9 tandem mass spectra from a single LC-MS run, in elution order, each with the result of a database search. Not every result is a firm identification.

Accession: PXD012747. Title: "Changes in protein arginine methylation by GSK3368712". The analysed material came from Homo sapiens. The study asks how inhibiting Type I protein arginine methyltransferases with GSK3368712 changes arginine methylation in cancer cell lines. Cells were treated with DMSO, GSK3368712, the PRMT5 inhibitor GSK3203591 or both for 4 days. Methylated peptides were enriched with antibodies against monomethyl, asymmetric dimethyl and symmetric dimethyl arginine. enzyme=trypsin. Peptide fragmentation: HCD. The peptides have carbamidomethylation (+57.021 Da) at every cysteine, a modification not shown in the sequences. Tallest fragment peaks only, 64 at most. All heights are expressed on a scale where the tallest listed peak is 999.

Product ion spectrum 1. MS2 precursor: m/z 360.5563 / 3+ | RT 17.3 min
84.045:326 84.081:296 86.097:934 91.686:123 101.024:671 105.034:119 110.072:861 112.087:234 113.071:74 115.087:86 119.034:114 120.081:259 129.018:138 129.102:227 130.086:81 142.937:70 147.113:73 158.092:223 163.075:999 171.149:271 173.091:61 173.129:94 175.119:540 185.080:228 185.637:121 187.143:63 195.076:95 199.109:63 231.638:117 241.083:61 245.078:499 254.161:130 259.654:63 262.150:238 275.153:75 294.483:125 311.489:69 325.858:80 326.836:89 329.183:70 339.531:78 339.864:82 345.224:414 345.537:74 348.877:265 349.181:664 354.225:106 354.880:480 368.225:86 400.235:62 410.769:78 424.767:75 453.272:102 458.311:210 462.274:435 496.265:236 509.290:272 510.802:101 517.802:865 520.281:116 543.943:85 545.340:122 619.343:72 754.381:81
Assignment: RR[+28.0313]GHSLLGR, uncertain; else R[+28.0313]RGHSLLGR, outside chance
These differ only in where the modification sits.
Ions assigned (top candidate): 175.119: y1, 345.224: y3, 458.311: y4, 545.340: y5, 462.274: y8^2, 368.225: b6^2, 424.767: b7^2, 453.272: b8^2, 158.092: y1-NH3, 259.654: b4-NH3^2, 354.880: p-NH3^3, 86.097: imm. L/I, 110.072: imm. H, 112.087: imm. R-NH3

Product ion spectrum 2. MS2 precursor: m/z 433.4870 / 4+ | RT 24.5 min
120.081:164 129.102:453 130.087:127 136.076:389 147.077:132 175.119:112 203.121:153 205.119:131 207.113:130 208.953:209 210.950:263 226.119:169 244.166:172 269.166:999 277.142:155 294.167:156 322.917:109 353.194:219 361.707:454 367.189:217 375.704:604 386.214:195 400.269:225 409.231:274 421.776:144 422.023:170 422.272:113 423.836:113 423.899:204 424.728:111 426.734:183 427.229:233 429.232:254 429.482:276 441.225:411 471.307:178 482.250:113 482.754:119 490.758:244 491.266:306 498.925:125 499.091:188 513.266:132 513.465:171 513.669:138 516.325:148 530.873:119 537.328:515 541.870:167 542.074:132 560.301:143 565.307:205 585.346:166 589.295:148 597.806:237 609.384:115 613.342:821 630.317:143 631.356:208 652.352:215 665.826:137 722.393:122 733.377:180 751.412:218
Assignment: GR[+28.0313]GSLNHMVVDHRPK, probable
Chemical formula: C73H123N27O20S
Residues the ladder does not order: G1-S4, L5-N6, P14-K15
Ions assigned: 244.166: y2, 400.269: y3, 537.328: y4, 269.166: y4^2, 652.352: y5, 751.412: y6, 491.266: y8^2, 386.214: b4, 613.342: b6, 375.704: b7^2, 441.225: b8^2, 490.758: b9^2, 597.806: b11^2, 129.102: y1-H2O, 130.087: y1-NH3, 482.754: y8-NH3^2, 733.377: b7-NH3, 367.189: b7-NH3^2, 482.250: b9-NH3^2, 589.295: b11-NH3^2, 585.346: a6, 429.232: p-NH3^4, 294.167: internal HR, 429.482: p-NH3^4+i

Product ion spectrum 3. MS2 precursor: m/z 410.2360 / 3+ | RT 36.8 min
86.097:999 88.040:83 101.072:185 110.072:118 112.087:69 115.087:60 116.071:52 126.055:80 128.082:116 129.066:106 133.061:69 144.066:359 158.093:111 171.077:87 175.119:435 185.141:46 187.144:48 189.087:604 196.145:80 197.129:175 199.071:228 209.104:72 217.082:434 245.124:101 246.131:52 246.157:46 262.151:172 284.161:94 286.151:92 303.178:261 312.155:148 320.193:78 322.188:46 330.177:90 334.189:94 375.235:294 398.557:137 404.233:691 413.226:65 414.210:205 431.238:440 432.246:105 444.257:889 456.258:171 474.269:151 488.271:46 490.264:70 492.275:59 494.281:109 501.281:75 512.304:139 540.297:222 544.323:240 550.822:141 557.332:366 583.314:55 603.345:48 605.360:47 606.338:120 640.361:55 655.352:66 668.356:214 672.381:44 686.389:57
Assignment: QLR[+28.0313]MQLQQR, probable
Chemical formula: C51H93N19O14S
Residues the ladder does not order: R3-M4
Ions assigned: 175.119: y1, 303.178: y2, 431.238: y3, 544.323: y4, 672.381: y5, 494.281: y7^2, 550.822: y8^2, 158.093: y1-NH3, 286.151: y2-NH3, 413.226: y3-H2O, 414.210: y3-NH3, 655.352: y5-NH3, 540.297: b4-NH3, 668.356: b5-NH3, 334.189: b5-H2O^2, 101.072: a1, 404.233: p-H2O^3, 86.097: imm. L/I, 112.087: imm. R-NH3

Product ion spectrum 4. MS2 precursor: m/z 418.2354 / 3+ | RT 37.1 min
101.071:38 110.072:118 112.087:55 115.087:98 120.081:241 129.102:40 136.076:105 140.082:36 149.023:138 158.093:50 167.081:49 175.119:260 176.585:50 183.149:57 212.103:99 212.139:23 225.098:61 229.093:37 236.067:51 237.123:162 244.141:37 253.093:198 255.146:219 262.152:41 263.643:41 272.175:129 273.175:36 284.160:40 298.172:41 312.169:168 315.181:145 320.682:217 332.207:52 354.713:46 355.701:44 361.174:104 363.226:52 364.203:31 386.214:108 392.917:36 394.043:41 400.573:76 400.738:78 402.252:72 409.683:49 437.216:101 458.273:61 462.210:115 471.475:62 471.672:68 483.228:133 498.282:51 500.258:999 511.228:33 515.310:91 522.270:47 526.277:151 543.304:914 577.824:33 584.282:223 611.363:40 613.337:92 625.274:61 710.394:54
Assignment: FR[+28.0313]PNPLNNPR, probable
Chemical formula: C56H89N19O14
Residues the ladder does not order: F1-R2, P3-N4
Ions assigned: 175.119: y1, 272.175: y2, 386.214: y3, 500.258: y4, 613.337: y5, 710.394: y6, 355.701: y6^2, 332.207: b2, 543.304: b4, 320.682: b5^2, 158.093: y1-NH3, 255.146: y2-NH3, 483.228: y4-NH3, 315.181: b2-NH3, 526.277: b4-NH3, 263.643: b4-NH3^2, 312.169: b5-NH3^2, 515.310: a4, 212.103: internal PN, 229.093: internal NN, 112.087: imm. R-NH3, 120.081: imm. F

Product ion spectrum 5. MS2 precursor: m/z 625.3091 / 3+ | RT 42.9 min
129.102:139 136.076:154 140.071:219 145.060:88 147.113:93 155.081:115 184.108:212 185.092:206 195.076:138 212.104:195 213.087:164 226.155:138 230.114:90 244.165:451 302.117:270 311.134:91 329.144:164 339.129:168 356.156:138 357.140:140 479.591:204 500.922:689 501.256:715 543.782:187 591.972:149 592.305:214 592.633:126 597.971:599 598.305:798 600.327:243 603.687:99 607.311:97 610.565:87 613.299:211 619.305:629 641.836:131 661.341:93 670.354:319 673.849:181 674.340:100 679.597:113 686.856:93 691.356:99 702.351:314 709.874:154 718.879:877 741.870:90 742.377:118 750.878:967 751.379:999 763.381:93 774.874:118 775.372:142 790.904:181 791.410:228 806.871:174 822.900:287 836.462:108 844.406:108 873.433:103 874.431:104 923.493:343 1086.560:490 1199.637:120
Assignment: QTGSPGM[+15.9949]IYSTR[+28.0313]YGSPK, probable
Chemical formula: C81H128N22O27S
Residues the ladder does not order: G3-S4, T11-S15
Ions assigned: 147.113: y1, 244.165: y2, 836.462: y7, 923.493: y8, 1086.560: y9, 543.782: y9^2, 1199.637: y10, 600.327: y10^2, 673.849: y11^2, 702.351: y12^2, 750.878: y13^2, 822.900: y15^2, 873.433: y16^2, 230.114: b2, 129.102: y1-H2O, 226.155: y2-H2O, 670.354: y12-CH4SO^2, 718.879: y13-CH4SO^2, 741.870: y13-H2O^2, 742.377: y13-NH3^2, 790.904: y15-CH4SO^2, 212.104: b2-H2O, 213.087: b2-NH3, 356.156: b4-H2O, 357.140: b4-NH3, 806.871: b15-H2O^2, 619.305: p-H2O^3, 302.117: internal PGM[+15.9949], 136.076: imm. Y, 751.379: y13^2+i, 791.410: y15-CH4SO^2+i

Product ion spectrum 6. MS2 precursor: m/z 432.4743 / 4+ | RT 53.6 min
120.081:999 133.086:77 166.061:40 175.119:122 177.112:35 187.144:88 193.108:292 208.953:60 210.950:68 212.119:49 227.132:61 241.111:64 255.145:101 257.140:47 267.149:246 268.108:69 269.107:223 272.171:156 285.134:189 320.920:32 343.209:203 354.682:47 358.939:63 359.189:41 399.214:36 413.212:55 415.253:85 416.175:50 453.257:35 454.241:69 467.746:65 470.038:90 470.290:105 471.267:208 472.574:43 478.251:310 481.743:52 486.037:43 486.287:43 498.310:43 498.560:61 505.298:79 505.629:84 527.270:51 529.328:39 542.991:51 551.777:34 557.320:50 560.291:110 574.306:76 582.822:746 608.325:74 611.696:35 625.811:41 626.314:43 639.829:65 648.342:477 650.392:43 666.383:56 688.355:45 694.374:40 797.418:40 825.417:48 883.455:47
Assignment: FFHMPR[+28.0313]FQHQAPR, probable
Chemical formula: C81H115N25O16S
Residues the ladder does not order: P5-R6, F7-Q8
Ions assigned: 175.119: y1, 272.171: y2, 343.209: y3, 471.267: y4, 608.325: y5, 883.455: y7, 582.822: y9^2, 648.342: y10^2, 478.251: y11^3, 358.939: y11^4, 527.270: y12^3, 255.145: y2-NH3, 453.257: y4-H2O, 454.241: y4-NH3, 574.306: y9-NH3^2, 639.829: y10-NH3^2, 267.149: a2, 241.111: internal HM-CO, 257.140: internal FH-CO, 269.107: internal HM, 285.134: internal FH, 416.175: internal FHM, 557.320: internal PR[+28.0313]FQ, 694.374: internal PR[+28.0313]FQH, 120.081: imm. F, 359.189: y11^4+i

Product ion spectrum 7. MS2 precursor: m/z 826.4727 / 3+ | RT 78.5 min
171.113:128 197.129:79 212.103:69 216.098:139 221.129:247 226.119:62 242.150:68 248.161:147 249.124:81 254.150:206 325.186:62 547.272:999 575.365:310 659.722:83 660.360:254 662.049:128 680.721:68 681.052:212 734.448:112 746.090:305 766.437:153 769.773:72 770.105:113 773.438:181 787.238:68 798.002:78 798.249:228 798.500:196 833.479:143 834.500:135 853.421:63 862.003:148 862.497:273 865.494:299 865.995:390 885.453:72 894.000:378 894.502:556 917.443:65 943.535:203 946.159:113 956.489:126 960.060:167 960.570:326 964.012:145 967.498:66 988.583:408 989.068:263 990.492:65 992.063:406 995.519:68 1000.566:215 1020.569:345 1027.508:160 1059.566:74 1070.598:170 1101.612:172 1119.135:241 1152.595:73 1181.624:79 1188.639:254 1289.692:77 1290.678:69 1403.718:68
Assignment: VAAPVGPVGPTPTVLPM[+15.9949]GAPVPR[+28.0313]PR, outside chance
Ions assigned: 766.437: y14^2, 865.494: y16^2, 894.000: y17^2, 943.535: y18^2, 992.063: y19^2, 1020.569: y20^2, 746.090: y22^3, 769.773: y23^3, 171.113: b2, 242.150: b3, 960.570: y9-CH4SO, 862.003: y17-CH4SO^2, 960.060: y19-CH4SO^2, 770.105: y23^3+i, 865.995: y16^2+i, 894.502: y17^2+i

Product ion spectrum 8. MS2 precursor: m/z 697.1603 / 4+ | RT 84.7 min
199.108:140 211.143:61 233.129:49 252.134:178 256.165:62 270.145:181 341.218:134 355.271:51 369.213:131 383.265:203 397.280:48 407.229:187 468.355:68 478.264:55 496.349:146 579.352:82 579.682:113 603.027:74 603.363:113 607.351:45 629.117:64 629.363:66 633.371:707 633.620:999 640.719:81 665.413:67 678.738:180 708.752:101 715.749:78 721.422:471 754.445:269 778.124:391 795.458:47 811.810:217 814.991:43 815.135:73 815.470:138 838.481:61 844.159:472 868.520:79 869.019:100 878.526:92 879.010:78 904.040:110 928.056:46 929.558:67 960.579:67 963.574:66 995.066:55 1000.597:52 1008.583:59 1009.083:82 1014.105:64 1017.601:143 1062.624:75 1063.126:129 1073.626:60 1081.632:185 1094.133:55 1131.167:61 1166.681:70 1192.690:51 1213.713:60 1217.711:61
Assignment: VGVPTAVQNLAPR[+28.0313]AAVAAAAPR[+28.0313]AVAPYK, favoured
Ions assigned: 407.229: y3, 478.264: y4, 929.558: y8, 1000.597: y9, 1213.713: y12, 607.351: y12^2, 868.520: y17^2, 579.352: y17^3, 904.040: y18^2, 603.027: y18^3, 960.579: y19^2, 640.719: y19^3, 1017.601: y20^2, 678.738: y20^3, 1081.632: y21^2, 721.422: y21^3, 1131.167: y22^2, 754.445: y22^3, 1166.681: y23^2, 778.124: y23^3, 811.810: y24^3, 844.159: y25^3, 633.371: y25^4, 256.165: b3, 815.470: y7-NH3, 1009.083: y20-NH3^2, 199.108: internal PT, 252.134: internal PTA-H2O, 270.145: internal PTA, 369.213: internal VPTA, 579.682: y17^3+i, 603.363: y18^3+i, 633.620: y25^4+i, 869.019: y17^2+i

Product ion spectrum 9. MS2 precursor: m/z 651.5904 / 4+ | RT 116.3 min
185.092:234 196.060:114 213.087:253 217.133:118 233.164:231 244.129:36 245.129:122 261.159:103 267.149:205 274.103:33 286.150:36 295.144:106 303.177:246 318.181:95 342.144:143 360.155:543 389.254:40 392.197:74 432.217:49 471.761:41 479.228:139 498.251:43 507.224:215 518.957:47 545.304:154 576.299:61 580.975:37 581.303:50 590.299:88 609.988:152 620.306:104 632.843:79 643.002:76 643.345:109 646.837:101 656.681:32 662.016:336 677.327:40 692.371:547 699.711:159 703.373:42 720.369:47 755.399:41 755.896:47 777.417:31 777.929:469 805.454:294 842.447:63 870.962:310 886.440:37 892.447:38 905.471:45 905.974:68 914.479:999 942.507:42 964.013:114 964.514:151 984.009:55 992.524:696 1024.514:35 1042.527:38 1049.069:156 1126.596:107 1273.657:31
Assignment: DPFFLGVSGEPR[+28.0313]FPSHLFLEQR, probable
Chemical formula: C123H179N31O32
Residues the ladder does not order: D1-P2, P11-R12, P14-S15, Q21-R22
Ions assigned: 303.177: y2, 432.217: y3, 545.304: y4, 692.371: y5, 805.454: y6, 942.507: y7, 471.761: y7^2, 1126.596: y9, 1273.657: y10, 777.929: y12^2, 518.957: y12^3, 842.447: y13^2, 870.962: y14^2, 580.975: y14^3, 914.479: y15^2, 609.988: y15^3, 964.013: y16^2, 643.002: y16^3, 992.524: y17^2, 662.016: y17^3, 1049.069: y18^2, 699.711: y18^3, 213.087: b2, 360.155: b3, 507.224: b4, 620.306: b5, 677.327: b6, 286.150: y2-NH3, 905.471: y15-H2O^2, 984.009: y17-NH3^2, 342.144: b3-H2O, 185.092: a2, 479.228: a4, 217.133: internal PF-CO, 233.164: internal FL-CO, 244.129: internal GVS, 245.129: internal PF, 261.159: internal FL, 267.149: internal FF-CO, 274.103: internal SGE, 295.144: internal FF, 318.181: internal FLG, 392.197: internal PFF, 905.974: y15-H2O^2+i, 964.514: y16^2+i